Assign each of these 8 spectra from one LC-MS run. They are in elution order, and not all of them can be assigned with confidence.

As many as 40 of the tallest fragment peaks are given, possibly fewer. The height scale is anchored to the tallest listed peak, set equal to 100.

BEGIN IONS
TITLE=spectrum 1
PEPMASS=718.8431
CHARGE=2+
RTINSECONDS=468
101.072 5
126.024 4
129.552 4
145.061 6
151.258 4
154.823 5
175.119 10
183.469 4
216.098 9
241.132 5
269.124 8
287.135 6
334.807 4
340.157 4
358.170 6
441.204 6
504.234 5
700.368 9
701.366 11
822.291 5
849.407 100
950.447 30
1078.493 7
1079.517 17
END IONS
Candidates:
1. AASGAQTPSSSSTQR via the M+1 peak	0.90
Modified residues: none
Backbone bonds with an ion: 5 of 14
Species: Chlorella vulgaris
Neutral mass: 1435.672 Da (M+1 peak)
Marked peaks:
y1	175.119
y8	849.407
y9	950.447
y10	1078.493
b4	287.135
b5	358.170
b4-H2O	269.124
b5-H2O	340.157
int(SG)	145.061
int(ASG)	216.098
immonium Q	101.072

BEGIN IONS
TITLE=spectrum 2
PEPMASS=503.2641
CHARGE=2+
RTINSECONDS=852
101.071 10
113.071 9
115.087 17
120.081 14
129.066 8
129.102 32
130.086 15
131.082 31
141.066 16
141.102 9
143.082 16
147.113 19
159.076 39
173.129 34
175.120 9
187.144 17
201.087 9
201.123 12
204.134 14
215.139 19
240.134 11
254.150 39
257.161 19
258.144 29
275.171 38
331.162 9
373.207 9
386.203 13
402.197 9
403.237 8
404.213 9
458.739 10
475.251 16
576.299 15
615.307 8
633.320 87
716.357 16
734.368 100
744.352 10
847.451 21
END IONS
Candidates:
1. ASLTGTAEQK	0.99
Modified residues: none
Backbone bonds with an ion: 8 of 9
Neutral mass: 1004.514 Da
Specificity: one end was not made by the enzyme
Marked peaks:
y1	147.113
y2	275.171
y3	404.213
y4	475.251
y5	576.299
y6	633.320
y7	734.368
y8	847.451
b2	159.076
b4	373.207
y1-H2O	129.102
y1-NH3	130.086
y2-H2O	257.161
y2-NH3	258.144
y3-H2O	386.203
y6-H2O	615.307
y7-H2O	716.357
y9-H2O++	458.739
b2-H2O	141.066
b3-H2O	254.150
a2	131.082
int(SL-CO)	173.129
int(LT-CO)	187.144
int(AE)	201.087
int(SL)	201.123
int(LT)	215.139
int(TGTA)	331.162
immonium Q	101.071

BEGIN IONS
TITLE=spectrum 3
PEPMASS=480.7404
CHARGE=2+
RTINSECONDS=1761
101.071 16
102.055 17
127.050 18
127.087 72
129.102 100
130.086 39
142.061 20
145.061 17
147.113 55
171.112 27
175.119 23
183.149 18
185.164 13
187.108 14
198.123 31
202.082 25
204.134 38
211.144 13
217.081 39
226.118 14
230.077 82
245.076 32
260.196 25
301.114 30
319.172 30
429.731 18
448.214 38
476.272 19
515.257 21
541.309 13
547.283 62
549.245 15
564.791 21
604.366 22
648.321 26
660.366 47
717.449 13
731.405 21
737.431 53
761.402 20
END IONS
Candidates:
1. (+57.02)-DGALVEGSR	0.60
2. D(+57.02)GALVEGSR	0.10
These differ only in where the modification sits.
Neutral mass: 959.466 Da
Marked peaks for the leading candidate:
y1	175.119
y3	319.172
y4	448.214
y5	547.283
y6	660.366
y7	731.405
b2	230.077
b3	301.114
a1	145.061
a2	202.082
immonium E	102.055

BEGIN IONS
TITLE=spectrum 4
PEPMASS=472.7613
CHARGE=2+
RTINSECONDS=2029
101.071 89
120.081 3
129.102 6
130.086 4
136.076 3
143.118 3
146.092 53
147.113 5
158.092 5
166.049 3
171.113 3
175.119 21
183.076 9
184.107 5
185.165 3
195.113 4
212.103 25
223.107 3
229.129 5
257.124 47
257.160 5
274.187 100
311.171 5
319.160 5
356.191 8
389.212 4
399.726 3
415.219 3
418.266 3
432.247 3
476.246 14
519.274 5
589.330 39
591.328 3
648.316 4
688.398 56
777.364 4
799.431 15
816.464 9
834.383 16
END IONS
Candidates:
1. (+57.02)-AQVLSDVR	0.90
Modified residues: carbamidomethylation on the N-terminus
Backbone bonds with an ion: 7 of 7
Species: Chlorella vulgaris
Neutral mass: 943.508 Da
Marked peaks:
y1	175.119
y2	274.187
y3	389.212
y4	476.246
y5	589.330
y6	688.398
y7	816.464
b2	257.124
b3	356.191
y1-NH3	158.092
y2-NH3	257.160
y7-NH3	799.431
y7-H2O++	399.726
a1	101.071
a2	229.129
int(VLSD)	415.219

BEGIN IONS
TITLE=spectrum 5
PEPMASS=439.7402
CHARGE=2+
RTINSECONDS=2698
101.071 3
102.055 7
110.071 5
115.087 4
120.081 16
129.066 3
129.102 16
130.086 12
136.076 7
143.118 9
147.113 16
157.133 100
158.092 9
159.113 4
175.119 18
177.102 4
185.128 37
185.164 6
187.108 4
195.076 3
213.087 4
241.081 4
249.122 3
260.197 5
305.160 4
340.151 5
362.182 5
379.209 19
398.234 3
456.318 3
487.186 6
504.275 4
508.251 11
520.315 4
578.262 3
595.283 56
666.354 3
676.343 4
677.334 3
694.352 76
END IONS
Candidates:
1. AIVSEGFR	0.99
Modified residues: none
Backbone bonds with an ion: 5 of 7
Species: Chlorella vulgaris
Neutral mass: 877.466 Da
Specificity: one end was not made by the enzyme
Marked peaks:
y1	175.119
y3	379.209
y4	508.251
y5	595.283
y6	694.352
b2	185.128
y1-NH3	158.092
y2-NH3	305.160
y3-NH3	362.182
y5-NH3	578.262
y6-H2O	676.343
a2	157.133
int(VS-CO)	159.113
int(VS)	187.108
immonium E	102.055
immonium F	120.081

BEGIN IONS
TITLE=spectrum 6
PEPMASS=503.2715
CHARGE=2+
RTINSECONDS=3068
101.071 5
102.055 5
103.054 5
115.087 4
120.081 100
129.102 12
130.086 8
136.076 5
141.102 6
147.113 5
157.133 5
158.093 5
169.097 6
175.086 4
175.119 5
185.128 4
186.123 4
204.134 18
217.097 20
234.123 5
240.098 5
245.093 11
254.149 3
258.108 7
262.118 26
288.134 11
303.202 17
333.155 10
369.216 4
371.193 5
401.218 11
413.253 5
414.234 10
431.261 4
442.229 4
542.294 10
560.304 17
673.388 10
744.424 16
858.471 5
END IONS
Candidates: no reliable match
Neutral mass: 1004.528 Da

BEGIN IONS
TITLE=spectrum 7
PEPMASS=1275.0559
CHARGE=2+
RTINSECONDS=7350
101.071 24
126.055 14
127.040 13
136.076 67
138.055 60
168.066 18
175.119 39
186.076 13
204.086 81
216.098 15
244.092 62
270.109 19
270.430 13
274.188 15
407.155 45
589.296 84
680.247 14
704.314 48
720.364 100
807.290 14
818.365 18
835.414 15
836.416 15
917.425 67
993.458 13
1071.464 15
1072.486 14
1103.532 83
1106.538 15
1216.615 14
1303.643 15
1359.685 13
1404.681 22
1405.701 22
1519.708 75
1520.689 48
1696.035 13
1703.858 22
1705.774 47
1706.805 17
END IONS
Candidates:
1. YDQYSDAWDTSLSVNVDGEEVR via the M+1 peak	0.99
Modified residues: none
Backbone bonds with an ion: 12 of 21
Species: Chlorella vulgaris
Neutral mass: 2548.097 Da (M+1 peak)
Marked peaks:
y1	175.119
y2	274.188
y5	589.296
y6	704.314
y8	917.425
y10	1103.532
y11	1216.615
y12	1303.643
y13	1404.681
y14	1519.708
y15	1705.774
y19++	1071.464
b3	407.155
int(DQ-CO)	216.098
int(DQ)	244.092
immonium Q	101.071
immonium Y	136.076

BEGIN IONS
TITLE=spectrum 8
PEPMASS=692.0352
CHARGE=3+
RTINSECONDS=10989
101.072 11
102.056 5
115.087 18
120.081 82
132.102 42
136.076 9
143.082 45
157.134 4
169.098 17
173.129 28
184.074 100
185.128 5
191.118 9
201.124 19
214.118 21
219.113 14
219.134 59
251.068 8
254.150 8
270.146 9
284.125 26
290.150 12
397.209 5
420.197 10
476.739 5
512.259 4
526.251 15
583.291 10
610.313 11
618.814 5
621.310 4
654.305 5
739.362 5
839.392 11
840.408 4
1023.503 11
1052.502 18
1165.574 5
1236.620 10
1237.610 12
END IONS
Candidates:
1. AAAPADLEQQGLAFALSSLSL via the M+1 peak	0.90
Modified residues: none
Backbone bonds with an ion: 9 of 20
Species: Chlorella vulgaris
Neutral mass: 2073.084 Da (M+1 peak)
Marked peaks:
y1	132.102
y2	219.134
b2	143.082
b3	214.118
b7	610.313
b8	739.362
b11	1052.502
b12	1165.574
b13	1236.620
y2-H2O	201.124
a2	115.087
int(LA-CO)	157.134
int(AP)	169.098
int(LA)	185.128
int(AF-CO)	191.118
int(AF)	219.113
int(PAD)	284.125
int(AFA)	290.150
int(PADL)	397.209
int(PADLE)	526.251
int(PADLEQ)	654.305
immonium Q	101.072
immonium E	102.056
immonium F	120.081

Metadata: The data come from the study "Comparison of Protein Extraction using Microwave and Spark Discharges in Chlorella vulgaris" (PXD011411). The sample under study is from Chlorella vulgaris. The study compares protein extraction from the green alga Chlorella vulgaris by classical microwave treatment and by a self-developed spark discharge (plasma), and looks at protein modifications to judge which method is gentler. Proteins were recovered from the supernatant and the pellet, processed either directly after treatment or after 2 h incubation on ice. Sample conditions: material: whole cells; treatment: spark discharge; extract: pellet; time: directly processed. The protease here was trypsin. Instrument used: Q Exactive. Fragmentation used: HCD.